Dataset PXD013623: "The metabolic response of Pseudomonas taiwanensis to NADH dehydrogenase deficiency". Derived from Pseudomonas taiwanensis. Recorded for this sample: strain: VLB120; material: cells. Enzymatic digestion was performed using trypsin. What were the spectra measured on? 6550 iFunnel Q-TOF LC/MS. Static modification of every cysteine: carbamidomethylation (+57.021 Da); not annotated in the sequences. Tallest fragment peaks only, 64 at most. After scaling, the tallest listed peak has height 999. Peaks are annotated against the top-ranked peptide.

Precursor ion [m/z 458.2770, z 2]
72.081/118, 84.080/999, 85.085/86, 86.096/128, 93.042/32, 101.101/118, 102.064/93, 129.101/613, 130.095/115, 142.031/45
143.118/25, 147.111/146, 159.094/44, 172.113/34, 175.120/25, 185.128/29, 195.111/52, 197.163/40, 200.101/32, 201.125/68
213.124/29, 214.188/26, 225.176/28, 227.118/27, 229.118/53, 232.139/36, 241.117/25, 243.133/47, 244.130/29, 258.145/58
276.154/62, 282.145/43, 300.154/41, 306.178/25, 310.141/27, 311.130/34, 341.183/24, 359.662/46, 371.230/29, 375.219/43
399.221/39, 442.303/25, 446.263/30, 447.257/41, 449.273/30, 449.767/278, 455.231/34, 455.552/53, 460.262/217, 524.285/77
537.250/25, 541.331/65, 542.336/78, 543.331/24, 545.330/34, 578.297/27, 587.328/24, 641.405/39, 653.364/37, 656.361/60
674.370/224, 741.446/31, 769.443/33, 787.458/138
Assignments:
147.111,y1
276.154,y2
375.219,y3
446.263,y4
545.330,y5
674.370,y6
787.458,y7
371.230,b3
541.331,b5
769.443,b7
129.101,y1-H2O
258.145,y2-H2O
656.361,y6-H2O
214.188,a2
741.446,a7
449.273,p-H2O^2
449.767,p-NH3^2
282.145,int(EVA-H2O)
300.154,int(EVA)
399.221,int(EVAV)
72.081,V immonium
84.080,K-NH3 immonium
86.096,L/I immonium
Peptide call: KIEVAVEK, probability 0.99
Calculated monoisotopic mass: 914.5437 Da
Precursor mass error: -4.6 ppm
Intensity explained: 62%
Bonds covered: 7 of 7
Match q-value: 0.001
Protein match: Small ribosomal subunit protein uS19 (rpsS, A0ABR6VDE4)
Protein's organism: Pseudomonas taiwanensis
Neutral mass: 914.539 Da